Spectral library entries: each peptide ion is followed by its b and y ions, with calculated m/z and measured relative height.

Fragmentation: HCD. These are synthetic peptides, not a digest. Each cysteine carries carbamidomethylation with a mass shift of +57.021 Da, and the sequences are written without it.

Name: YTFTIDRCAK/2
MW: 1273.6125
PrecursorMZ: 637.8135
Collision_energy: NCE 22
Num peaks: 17
147.113 15 y1
218.150 7 y2
265.118 28 b2
432.224 11 y7++
505.758 100 y8++
513.234 14 b4
529.242 5 b8++
534.282 66 y4
556.282 34 y9++
564.761 7 b9++
649.309 28 y5
741.345 33 b6
762.393 20 y6
863.440 38 y7
1010.509 35 y8
1057.477 4 b8
1128.514 29 b9

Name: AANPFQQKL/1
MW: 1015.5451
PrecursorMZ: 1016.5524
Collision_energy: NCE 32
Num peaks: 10
257.124 52 b3
260.197 10 y2
354.177 16 b4
388.255 9 y3
501.246 80 b5
516.314 18 y4
663.382 9 y5
757.363 27 b7
760.435 100 y6
874.478 15 y7

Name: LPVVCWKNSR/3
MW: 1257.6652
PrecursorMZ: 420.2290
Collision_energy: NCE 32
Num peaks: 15
175.119 9 y1
211.144 6 b2
252.648 1 y4++
262.151 9 y2
345.688 5 y5++
376.194 40 y3
425.703 73 y6++
475.237 100 y7++
504.289 39 y4
524.771 69 y8++
573.298 42 y9++
690.368 60 y5
850.399 82 y6
949.467 56 y7
1048.536 9 y8

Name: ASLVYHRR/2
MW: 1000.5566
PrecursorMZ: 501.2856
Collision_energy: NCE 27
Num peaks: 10
175.119 100 y1
272.160 34 b3
316.175 8 y4++
365.709 29 y5++
371.229 11 b4
422.251 15 y6++
465.767 9 y7++
631.342 23 y4
730.411 9 y5
827.452 65 b7

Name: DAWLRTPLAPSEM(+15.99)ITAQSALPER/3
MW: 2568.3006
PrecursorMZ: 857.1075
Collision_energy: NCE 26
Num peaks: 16
401.214 90 y3
514.298 28 y4
585.336 17 y5
642.336 10 b5
672.367 28 y6
742.864 9 b13++
743.383 18 b6
773.383 46 y14++
800.426 32 y7
849.930 12 b15++
871.463 28 y8
953.520 19 b8
972.511 41 y9
1024.557 100 b9
1085.054 9 b20++
1085.595 17 y10